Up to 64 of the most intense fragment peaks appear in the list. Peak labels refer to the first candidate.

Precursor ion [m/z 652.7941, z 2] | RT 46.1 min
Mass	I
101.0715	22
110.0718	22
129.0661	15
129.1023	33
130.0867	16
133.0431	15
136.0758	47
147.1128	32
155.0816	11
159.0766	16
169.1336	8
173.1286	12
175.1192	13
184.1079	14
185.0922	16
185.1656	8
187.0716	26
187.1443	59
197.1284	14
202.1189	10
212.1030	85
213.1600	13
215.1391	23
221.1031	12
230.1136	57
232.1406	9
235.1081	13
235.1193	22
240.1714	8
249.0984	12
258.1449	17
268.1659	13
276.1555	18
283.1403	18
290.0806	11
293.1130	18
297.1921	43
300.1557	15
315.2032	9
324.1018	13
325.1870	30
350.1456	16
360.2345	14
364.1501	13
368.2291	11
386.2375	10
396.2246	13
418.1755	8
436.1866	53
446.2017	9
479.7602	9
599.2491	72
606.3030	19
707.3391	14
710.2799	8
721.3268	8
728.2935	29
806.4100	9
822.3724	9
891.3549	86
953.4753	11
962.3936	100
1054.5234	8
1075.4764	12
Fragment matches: 147.1128 y1 +K, 276.1555 y2 +E, 436.1866 y3 +C(cam), 599.2491 y4 +Y, 728.2935 y5 +E, 891.3549 y6 +Y, 962.3936 y7 +A, 1075.4764 y8 +L, 129.0661 b2 +GA, 230.1136 b3 +T, 129.1023 y1-H2O, 130.0867 y1-NH3, 258.1449 y2-H2O, 418.1755 y3-H2O, 710.2799 y5-H2O, 212.1030 b3-H2O, 325.1870 b4-H2O, 396.2246 b5-H2O, 101.0715 a2, 202.1189 a3, 187.1443 TL-CO internal, 197.1284 TL-H2O internal, 215.1391 TL internal, 235.1081 AY internal, 290.0806 C(cam)E internal, 293.1130 YE internal, 324.1018 YC(cam) internal, 364.1501 AYE internal, 133.0431 immonium C(cam), 136.0758 immonium Y
Candidates:
- GATLAYEYC(cam)EK (secure, 99%)
Monoisotopic mass: 1303.5755 Da; Cleavages seen: 9 of 10; Protein: L-2-hydroxyglutarate dehydrogenase, mitochondrial (l2hgdh, A0A8C4IQ18); Organism: Dicentrarchus labrax; Measured neutral mass: 1303.574 Da; Order not shown by the fragments: G1-A2

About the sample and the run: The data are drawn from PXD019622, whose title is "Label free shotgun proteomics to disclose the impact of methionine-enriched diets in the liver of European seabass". Species sampled: Dicentrarchus labrax. The peptides come from proteins digested with trypsin. The peptides were measured on Q Exactive.